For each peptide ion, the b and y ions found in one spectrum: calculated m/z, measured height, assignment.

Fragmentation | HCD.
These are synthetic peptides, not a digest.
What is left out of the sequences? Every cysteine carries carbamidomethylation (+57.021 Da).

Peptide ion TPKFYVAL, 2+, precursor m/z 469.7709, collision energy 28
132.102 , 81 (y(1)+)
199.108 , 5 (b(2)+)
203.139 , 78 (y(2)+)
319.171 , 2 (b(5)++)
327.203 , 4 (b(3)+)
368.705 , 6 (b(6)++)
404.224 , 4 (b(7)++)
419.247 , 8 (y(7)++)
474.271 , 7 (b(4)+)
637.334 , 44 (b(5)+)
736.403 , 100 (b(6)+)
740.434 , 5 (y(6)+)
807.440 , 65 (b(7)+)
837.487 , 3 (y(7)+)

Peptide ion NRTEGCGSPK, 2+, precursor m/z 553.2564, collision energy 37
147.113 , 42 (y(1)+)
244.166 , 100 (y(2)+)
271.151 , 7 (b(2)+)
331.198 , 6 (y(3)+)
359.650 , 2 (b(6)++)
388.161 , 2 (b(7)++)
501.242 , 12 (b(4)+)
558.263 , 8 (b(5)+)
605.271 , 6 (y(6)+)
718.294 , 9 (b(6)+)
734.314 , 4 (y(7)+)
775.315 , 21 (b(7)+)
835.361 , 26 (y(8)+)
862.347 , 62 (b(8)+)

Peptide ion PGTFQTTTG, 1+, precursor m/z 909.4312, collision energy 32
155.081 , 22 (b(2)+)
177.087 , 15 (y(2)+)
256.129 , 100 (b(3)+)
403.198 , 75 (b(4)+)
531.256 , 86 (b(5)+)
632.304 , 49 (b(6)+)
733.352 , 30 (b(7)+)
834.399 , 20 (b(8)+)

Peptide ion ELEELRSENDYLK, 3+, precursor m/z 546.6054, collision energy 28
147.113 , 7 (y(1)+)
243.134 , 4 (b(2)+)
260.197 , 5 (y(2)+)
423.260 , 8 (y(3)+)
512.757 , 35 (y(8)++)
538.287 , 4 (y(4)+)
569.299 , 60 (y(9)++)
633.820 , 75 (y(10)++)
652.330 , 11 (y(5)+)
698.341 , 100 (y(11)++)
754.883 , 6 (y(12)++)
868.405 , 6 (y(7)+)

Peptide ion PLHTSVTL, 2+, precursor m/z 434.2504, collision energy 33
132.102 , 100 (y(1)+)
233.150 , 62 (y(2)+)
268.645 , 12 (b(5)++)
348.203 , 23 (b(3)+)
449.251 , 11 (b(4)+)
520.298 , 7 (y(5)+)
536.283 , 39 (b(5)+)
635.351 , 18 (b(6)+)
736.399 , 50 (b(7)+)

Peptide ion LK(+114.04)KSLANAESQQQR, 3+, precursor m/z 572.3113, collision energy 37
175.119 , 14 (y(1)+)
303.178 , 11 (y(2)+)
323.667 , 1 (y(5)++)
356.229 , 8 (b(2)+)
378.242 , 5 (b(6)++)
431.236 , 21 (y(3)+)
435.264 , 1 (b(7)++)
470.782 , 3 (b(8)++)
484.324 , 1 (b(3)+)
559.295 , 20 (y(4)+)
571.356 , 5 (b(4)+)
646.327 , 100 (y(5)+)
680.352 , 3 (y(12)++)
684.440 , 5 (b(5)+)
755.477 , 16 (b(6)+)
775.369 , 52 (y(6)+)
801.421 , 2 (y(13)++)
846.406 , 30 (y(7)+)
869.520 , 2 (b(7)+)
940.557 , 2 (b(8)+)
960.449 , 14 (y(8)+)
1031.486 , 5 (y(9)+)
1144.571 , 1 (y(10)+)
1231.603 , 3 (y(11)+)

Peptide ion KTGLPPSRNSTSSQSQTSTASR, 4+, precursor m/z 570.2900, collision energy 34
175.119 , 16 (y(1)+)
261.138 , 2 (y(5)++)
262.151 , 11 (y(2)+)
333.188 , 19 (y(3)+)
400.255 , 27 (b(4)+)
434.236 , 42 (y(4)+)
476.272 , 2 (b(9)++)
497.308 , 3 (b(5)+)
510.262 , 5 (b(15)+++)
519.788 , 5 (b(10)++)
521.268 , 77 (y(5)+)
613.828 , 29 (b(12)++)
622.315 , 100 (y(6)+)
649.324 , 8 (b(19)+++)
657.344 , 32 (b(13)++)
721.373 , 33 (b(14)++)
750.374 , 17 (y(7)+)
764.889 , 9 (b(15)++)
828.919 , 6 (b(16)++)
837.406 , 20 (y(8)+)
1313.681 , 2 (b(13)+)

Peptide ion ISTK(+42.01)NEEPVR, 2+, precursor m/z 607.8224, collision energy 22
175.119 , 12 (y(1)+)
201.123 , 13 (b(2)+)
274.187 , 2 (y(2)+)
302.171 , 1 (b(3)+)
371.240 , 49 (y(3)+)
457.241 , 8 (y(7)++)
472.277 , 9 (b(4)+)
500.283 , 24 (y(4)+)
507.764 , 100 (y(8)++)
551.280 , 41 (y(9)++)
586.320 , 6 (b(5)+)
629.325 , 16 (y(5)+)
715.362 , 7 (b(6)+)
743.368 , 44 (y(6)+)
844.405 , 17 (b(7)+)
913.474 , 16 (y(7)+)
1014.521 , 25 (y(8)+)
1040.526 , 6 (b(9)+)
1101.553 , 16 (y(9)+)

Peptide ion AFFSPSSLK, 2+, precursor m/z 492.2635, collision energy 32
147.113 , 7 (y(1)+)
219.113 , 39 (b(2)+)
260.197 , 7 (y(2)+)
266.160 , 6 (y(5)++)
347.229 , 7 (y(3)+)
366.181 , 4 (b(3)+)
434.261 , 5 (y(4)+)
531.314 , 64 (y(5)+)
618.346 , 54 (y(6)+)
765.414 , 100 (y(7)+)
912.483 , 4 (y(8)+)

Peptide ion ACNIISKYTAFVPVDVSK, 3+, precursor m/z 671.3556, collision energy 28
147.113 , 10 (y(1)+)
232.075 , 20 (b(2)+)
234.145 , 3 (y(2)+)
322.684 , 22 (y(6)++)
333.213 , 4 (y(3)+)
346.118 , 13 (b(3)+)
372.219 , 2 (y(7)++)
448.240 , 7 (y(4)+)
459.202 , 13 (b(4)+)
475.742 , 1 (b(8)++)
526.266 , 4 (b(9)++)
547.309 , 2 (y(5)+)
561.784 , 3 (b(10)++)
572.286 , 5 (b(5)+)
635.318 , 3 (b(11)++)
644.361 , 100 (y(6)+)
677.374 , 3 (y(12)++)
684.853 , 1 (b(12)++)
720.890 , 5 (y(13)++)
743.430 , 22 (y(7)+)
777.432 , 10 (y(14)++)
787.413 , 1 (b(7)+)
833.974 , 6 (y(15)++)
890.498 , 20 (y(8)+)
890.996 , 15 (y(16)++)
950.476 , 6 (b(8)+)
961.535 , 11 (y(9)+)
1051.524 , 2 (b(9)+)
1062.583 , 8 (y(10)+)
1122.561 , 11 (b(10)+)
1225.646 , 6 (y(11)+)
1269.630 , 8 (b(11)+)
1368.698 , 1 (b(12)+)